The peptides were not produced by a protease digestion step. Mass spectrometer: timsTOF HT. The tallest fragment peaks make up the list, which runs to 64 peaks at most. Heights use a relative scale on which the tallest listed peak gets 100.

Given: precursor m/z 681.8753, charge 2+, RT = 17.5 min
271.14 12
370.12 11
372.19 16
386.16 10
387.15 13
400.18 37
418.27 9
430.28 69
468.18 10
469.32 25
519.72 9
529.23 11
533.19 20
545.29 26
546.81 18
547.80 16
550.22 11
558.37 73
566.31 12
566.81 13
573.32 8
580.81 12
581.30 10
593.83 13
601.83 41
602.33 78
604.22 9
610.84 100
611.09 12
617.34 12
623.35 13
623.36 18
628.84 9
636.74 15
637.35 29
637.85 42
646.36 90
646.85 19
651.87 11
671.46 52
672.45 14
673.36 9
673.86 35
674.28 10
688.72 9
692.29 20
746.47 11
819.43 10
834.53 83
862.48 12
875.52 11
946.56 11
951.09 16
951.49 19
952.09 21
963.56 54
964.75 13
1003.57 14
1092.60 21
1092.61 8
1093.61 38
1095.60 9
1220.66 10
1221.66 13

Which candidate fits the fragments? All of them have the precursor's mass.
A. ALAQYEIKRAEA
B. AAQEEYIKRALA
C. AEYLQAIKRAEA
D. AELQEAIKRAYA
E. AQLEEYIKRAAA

Answer B: AAQEEYIKRALA. b and y ions matched in the spectrum: 2 for A, 17 for B, 2 for C, 2 for D and 4 for E.

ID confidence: 99%
Marked peaks: [(271.14, "b3"), (387.15, "QEE internal"), (400.18, "b4"), (430.28, "y4"), (529.23, "b5"), (545.29, "b9++"), (546.81, "y9++"), (550.22, "QEEY internal"), (558.37, "y5"), (580.81, "b10++"), (601.83, "y10-H2O++"), (602.33, "y10-NH3++"), (610.84, "y10++"), (628.84, "b11-NH3++"), (637.35, "b11++"), (637.85, "y11-NH3++"), (646.36, "y11++"), (671.46, "y6"), (673.36, "parent-NH3++"), (674.28, "b6-H2O"), (692.29, "b6"), (834.53, "y7"), (963.56, "y8"), (1092.61, "y9"), (1220.66, "y10"), (1221.66, "y10 isotope")]